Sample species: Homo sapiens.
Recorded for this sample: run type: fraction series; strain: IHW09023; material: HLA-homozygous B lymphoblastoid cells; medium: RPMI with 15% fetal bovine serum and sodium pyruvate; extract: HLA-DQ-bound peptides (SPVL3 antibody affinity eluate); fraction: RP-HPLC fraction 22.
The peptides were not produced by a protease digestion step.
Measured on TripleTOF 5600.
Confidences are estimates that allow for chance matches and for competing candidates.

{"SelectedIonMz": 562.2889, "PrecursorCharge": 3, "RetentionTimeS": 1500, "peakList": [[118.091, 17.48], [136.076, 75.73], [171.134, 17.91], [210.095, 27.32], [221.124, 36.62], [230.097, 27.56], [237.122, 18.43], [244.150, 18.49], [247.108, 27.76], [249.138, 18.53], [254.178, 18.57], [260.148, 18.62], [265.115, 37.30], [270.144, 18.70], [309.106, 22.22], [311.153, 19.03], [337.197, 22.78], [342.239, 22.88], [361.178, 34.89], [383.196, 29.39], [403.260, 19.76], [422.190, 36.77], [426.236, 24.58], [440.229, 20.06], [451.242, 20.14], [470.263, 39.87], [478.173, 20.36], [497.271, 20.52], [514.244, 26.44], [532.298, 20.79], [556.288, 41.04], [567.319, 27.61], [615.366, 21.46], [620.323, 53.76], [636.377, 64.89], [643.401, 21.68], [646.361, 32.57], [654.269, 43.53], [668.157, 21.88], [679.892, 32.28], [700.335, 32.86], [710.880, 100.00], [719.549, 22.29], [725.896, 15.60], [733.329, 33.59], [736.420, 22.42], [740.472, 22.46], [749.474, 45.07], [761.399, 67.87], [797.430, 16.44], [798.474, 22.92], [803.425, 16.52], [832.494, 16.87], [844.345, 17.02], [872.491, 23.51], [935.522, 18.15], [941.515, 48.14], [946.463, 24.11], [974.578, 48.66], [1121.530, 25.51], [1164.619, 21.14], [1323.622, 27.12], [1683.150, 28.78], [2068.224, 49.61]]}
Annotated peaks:
  636.377 y5
  749.474 y6 +L
  935.522 y8 +DA
  646.361 y12++
  710.880 y13++ +E
  761.399 y14++ +T
  265.115 b2 +YT
  247.108 b2-H2O
  237.122 a2
  556.288 precursor-H2O+++
  136.076 imm(Y)
Best match: YTEGDALDALGLKRY - 0.90
Theoretical neutral mass: 1683.8468 Da; Intensity explained: 28%; Bond coverage: 6 of 14; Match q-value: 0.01; Protein match: DNA-directed RNA polymerases I, II, and III subunit RPABC5 (POLR2L, P62875); Residues: 29-43; Observed mass: 1683.845 Da; Order taken from the database: G4-L7, D8-A9, G11-Y15